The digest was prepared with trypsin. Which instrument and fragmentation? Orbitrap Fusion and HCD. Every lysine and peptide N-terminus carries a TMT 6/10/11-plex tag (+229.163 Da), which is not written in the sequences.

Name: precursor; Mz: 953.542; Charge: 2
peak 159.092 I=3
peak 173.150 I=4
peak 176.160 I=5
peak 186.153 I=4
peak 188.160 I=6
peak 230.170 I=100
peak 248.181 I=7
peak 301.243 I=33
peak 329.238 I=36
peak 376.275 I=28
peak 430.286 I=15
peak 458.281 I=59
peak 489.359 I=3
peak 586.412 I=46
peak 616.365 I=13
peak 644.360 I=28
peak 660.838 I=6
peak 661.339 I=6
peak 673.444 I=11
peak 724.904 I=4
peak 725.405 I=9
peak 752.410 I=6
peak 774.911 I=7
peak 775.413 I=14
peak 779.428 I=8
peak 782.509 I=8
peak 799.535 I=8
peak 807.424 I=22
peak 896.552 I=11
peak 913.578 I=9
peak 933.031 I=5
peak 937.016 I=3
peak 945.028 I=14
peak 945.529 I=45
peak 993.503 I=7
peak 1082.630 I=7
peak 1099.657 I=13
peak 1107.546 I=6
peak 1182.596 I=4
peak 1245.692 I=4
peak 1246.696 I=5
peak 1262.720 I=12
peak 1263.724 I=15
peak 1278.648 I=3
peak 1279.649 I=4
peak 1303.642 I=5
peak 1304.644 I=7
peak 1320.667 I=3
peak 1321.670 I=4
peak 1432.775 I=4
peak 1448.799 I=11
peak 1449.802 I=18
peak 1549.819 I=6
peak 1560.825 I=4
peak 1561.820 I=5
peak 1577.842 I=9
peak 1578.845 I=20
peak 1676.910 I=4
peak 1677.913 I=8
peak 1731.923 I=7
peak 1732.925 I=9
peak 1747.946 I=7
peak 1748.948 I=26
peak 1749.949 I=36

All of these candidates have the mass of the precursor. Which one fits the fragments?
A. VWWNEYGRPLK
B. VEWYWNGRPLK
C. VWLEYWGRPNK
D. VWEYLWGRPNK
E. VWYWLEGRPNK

Answer: B, VEWYWNGRPLK. b and y ions that find a matching peak: 9 for A, 18 for B, 3 for C, 7 for D and 3 for E.

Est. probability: 99%
What each peak is: {"159.092": "immonium W", "230.170": "tag ion", "301.243": "a1", "329.238": "b1", "376.275": "y1", "430.286": "a2", "458.281": "b2", "489.359": "y2", "586.412": "y3", "616.365": "a3", "644.360": "b3", "660.838": "b8²⁺", "661.339": "b8²⁺+i", "724.904": "y9²⁺", "779.428": "a4", "782.509": "y5-NH3", "799.535": "y5", "807.424": "b4", "896.552": "y6-NH3", "913.578": "y6", "945.028": "precursor-NH3²⁺", "993.503": "b5", "1082.630": "y7-NH3", "1099.657": "y7", "1107.546": "b6", "1245.692": "y8-NH3", "1246.696": "y8-NH3+i", "1262.720": "y8", "1263.724": "y8+i", "1303.642": "b8-NH3", "1304.644": "b8-NH3+i", "1320.667": "b8", "1321.670": "b8+i", "1448.799": "y9", "1449.802": "y9+i", "1560.825": "y10-NH3", "1561.820": "y10-NH3+i", "1577.842": "y10"}